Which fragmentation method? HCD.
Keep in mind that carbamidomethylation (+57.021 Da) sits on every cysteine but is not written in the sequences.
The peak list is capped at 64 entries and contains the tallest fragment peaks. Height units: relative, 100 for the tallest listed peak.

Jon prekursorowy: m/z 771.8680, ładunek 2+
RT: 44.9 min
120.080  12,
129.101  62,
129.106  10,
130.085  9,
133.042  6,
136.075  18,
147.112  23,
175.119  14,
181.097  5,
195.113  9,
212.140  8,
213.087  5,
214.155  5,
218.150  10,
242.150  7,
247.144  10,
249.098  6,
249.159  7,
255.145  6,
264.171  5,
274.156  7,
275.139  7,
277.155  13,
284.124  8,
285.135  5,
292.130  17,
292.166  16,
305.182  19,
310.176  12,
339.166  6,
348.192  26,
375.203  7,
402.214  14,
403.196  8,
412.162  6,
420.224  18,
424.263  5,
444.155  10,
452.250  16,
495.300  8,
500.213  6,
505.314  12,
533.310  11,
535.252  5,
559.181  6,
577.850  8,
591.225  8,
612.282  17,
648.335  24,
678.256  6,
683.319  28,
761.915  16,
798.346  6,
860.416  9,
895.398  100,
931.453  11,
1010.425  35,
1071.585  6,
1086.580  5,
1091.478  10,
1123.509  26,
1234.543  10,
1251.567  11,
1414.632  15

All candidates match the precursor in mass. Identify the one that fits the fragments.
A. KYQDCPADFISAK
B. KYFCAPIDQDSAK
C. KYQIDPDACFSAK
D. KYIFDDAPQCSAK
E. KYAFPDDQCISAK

The answer is C.

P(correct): 99%
Fragment matches: 120.080 imm. F, 129.101 y1-H2O, 130.085 y1-NH3, 133.042 imm. C(cam), 136.075 imm. Y, 147.112 y1, 213.087 internal-DP, 214.155 internal-QI-CO, 218.150 y2, 242.150 internal-QI, 264.171 a2, 274.156 b2-H2O, 275.139 b2-NH3, 284.124 internal-PDA, 292.130 internal-YQ, 292.166 b2, 305.182 y3, 402.214 b3-H2O, 403.196 b3-NH3, 420.224 b3, 444.155 internal-PDAC, 452.250 y4, 505.314 a4, 533.310 b4, 591.225 internal-PDACF, 612.282 y5, 648.335 b5, 678.256 internal-PDACFS, 683.319 y6, 798.346 y7, 860.416 b7, 895.398 y8, 931.453 b8, 1010.425 y9, 1091.478 b9, 1123.509 y10, 1234.543 y11-NH3, 1251.567 y11, 1414.632 y12